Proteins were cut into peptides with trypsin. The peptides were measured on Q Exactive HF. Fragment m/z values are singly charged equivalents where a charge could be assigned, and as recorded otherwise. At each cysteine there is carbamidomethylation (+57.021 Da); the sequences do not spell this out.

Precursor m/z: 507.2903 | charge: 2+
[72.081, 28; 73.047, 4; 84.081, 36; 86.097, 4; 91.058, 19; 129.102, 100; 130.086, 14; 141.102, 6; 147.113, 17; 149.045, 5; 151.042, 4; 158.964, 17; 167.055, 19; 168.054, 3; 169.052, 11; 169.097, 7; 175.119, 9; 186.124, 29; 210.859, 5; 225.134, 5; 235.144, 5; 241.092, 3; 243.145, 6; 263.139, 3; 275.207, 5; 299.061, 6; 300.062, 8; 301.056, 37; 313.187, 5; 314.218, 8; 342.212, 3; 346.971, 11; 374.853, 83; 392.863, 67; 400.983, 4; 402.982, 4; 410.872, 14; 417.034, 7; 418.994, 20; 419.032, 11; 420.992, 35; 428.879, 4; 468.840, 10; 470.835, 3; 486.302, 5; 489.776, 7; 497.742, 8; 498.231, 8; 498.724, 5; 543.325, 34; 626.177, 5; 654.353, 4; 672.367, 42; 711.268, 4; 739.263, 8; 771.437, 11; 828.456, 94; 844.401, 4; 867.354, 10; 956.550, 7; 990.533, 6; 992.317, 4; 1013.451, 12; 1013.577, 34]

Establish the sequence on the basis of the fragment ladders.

Neutral precursor mass: 1012.566 Da, from m/z 507.2903 at charge 2+.

y series, C-terminal end first, starting from the mass of water plus a proton (19.018):
y1 175.119: +156.101 = R
y 486.302: +311.183 = unidentified residues
y 543.325: +57.023 = G
y 672.367: +129.042 = E
y 771.437: +99.070 = V
y 828.456: +57.019 = G
y 956.550: +128.094 = K
Whole peptide (MH+) minus the last y ion: 57.02 = G

The b ladder begins at 1.007 (a proton) and is read from the N-terminus:
b2 186.124: +185.117 = tentatively G + K, order unknown
b3 243.145: +57.021 = G
b4 342.212: +99.067 = V

The steps fix GKGVEG<311.183>R, where a mass stands for residues that they leave open.

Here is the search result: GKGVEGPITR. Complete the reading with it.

- PIT: calculated 311.185, observed 311.183
The peptide's calculated mass is 1012.567 Da.

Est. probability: 99%
Fragment annotation: {"828.46": "y8", "672.37": "y6", "84.08": "immonium K-NH3", "1013.58": "precursor", "543.33": "y5", "186.12": "b2", "72.08": "immonium V", "771.44": "y7", "175.12": "y1", "314.22": "a4", "956.55": "y9", "169.10": "b2-NH3", "243.15": "b3", "225.13": "b3-H2O", "486.30": "y4", "86.10": "immonium L/I", "654.35": "y6-H2O", "342.21": "b4"}